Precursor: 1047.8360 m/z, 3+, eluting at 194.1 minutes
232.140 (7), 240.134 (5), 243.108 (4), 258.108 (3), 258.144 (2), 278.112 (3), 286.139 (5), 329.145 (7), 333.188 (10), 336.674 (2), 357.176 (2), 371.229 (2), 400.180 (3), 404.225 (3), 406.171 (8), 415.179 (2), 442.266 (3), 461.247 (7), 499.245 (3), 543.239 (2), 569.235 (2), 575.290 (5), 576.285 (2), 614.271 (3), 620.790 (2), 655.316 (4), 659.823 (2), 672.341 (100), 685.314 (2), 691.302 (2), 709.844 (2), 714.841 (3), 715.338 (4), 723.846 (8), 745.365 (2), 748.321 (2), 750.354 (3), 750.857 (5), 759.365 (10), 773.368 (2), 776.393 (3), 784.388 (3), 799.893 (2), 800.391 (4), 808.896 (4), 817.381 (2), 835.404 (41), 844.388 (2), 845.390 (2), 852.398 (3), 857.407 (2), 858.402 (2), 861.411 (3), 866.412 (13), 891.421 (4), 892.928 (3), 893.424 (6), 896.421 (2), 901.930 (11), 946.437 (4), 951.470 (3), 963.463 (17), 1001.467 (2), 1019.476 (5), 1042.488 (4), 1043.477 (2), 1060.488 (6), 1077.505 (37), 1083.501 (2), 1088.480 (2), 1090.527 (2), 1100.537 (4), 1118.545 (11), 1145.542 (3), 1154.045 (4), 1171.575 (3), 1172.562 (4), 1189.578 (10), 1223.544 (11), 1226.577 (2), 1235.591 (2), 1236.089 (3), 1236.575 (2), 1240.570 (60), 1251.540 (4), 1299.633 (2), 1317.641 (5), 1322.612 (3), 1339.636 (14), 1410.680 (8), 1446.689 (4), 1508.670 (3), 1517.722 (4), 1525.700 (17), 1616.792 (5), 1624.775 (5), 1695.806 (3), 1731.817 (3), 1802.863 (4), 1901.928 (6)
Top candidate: EKLAGNYDQVAQEAVDAVYNQYPNGATGR - 99%
Modifications: none
Theoretical neutral mass: 3140.4799 Da
Precursor error: +2.0 ppm
Share of listed intensity explained: 90%
Bonds covered: 24 of 28
Precursor neutral mass: 3140.486 Da
Order taken from the database: E1-K2, G5-Y7, G28-R29
Labelled peaks: y7+ at 672.34 | y11+ at 1240.57 | y8+ at 835.40 | y10+ at 1077.51 | y14+ at 1525.70 | y9+ at 963.46 | y12+ at 1339.64 | b16++ at 866.41 | b17++ at 901.93 | b10+ at 1118.55 | y11-NH3+ at 1223.54 | y3+ at 333.19 | b14++ at 759.37 | b11+ at 1189.58 | internal YNQ at 406.17 | y13+ at 1410.68 | b13++ at 723.85 | y2+ at 232.14 | internal AQE at 329.15 | y5+ at 461.25 | y10-NH3+ at 1060.49 | b18+ at 1901.93 | b17-NH3++ at 893.42 | internal AVD at 286.14 | y15+ at 1624.78 | b9+ at 1019.48 | b14-NH3++ at 750.86 | b12+ at 1317.64 | y6+ at 575.29 | b15+ at 1616.79 | b2-H2O+ at 240.13 | b21++ at 1154.05 | b14+ at 1517.72 | b13+ at 1446.69 | b8+ at 891.42 | y7-NH3+ at 655.32 | b10-H2O+ at 1100.54 | b13-NH3++ at 715.34 | y9-NH3+ at 946.44 | b17+ at 1802.86 | b11-NH3+ at 1172.56 | b15++ at 808.90 | internal NQ at 243.11 | b15-NH3++ at 800.39 | b18++ at 951.47 | internal AQEA at 400.18 | y14-NH3+ at 1508.67 | b16+ at 1731.82 | y4+ at 404.23 | y16+ at 1695.81 | b21-NH3++ at 1145.54 | internal QE at 258.11 | b11-H2O+ at 1171.58 | b14-H2O++ at 750.35 | b13-H2O++ at 714.84 | b17-H2O++ at 892.93 | internal NY at 278.11 | b7+ at 776.39 | b4+ at 442.27 | y12-NH3+ at 1322.61 | b2+ at 258.14 | b22-H2O++ at 1226.58 | internal YNQY at 569.24 | y7++ at 336.67 | b12-H2O+ at 1299.63 | b9-H2O+ at 1001.47 | internal AVDA at 357.18 | internal EAVD at 415.18 | b16-H2O++ at 857.41 | b3+ at 371.23 | b15-H2O++ at 799.89 | y11++ at 620.79

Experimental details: Recorded for this sample: organism: Synechococcus; treatment: cyanophage infection. Digest: trypsin. Mass spectrometer: Q Exactive. Fragmentation method: HCD.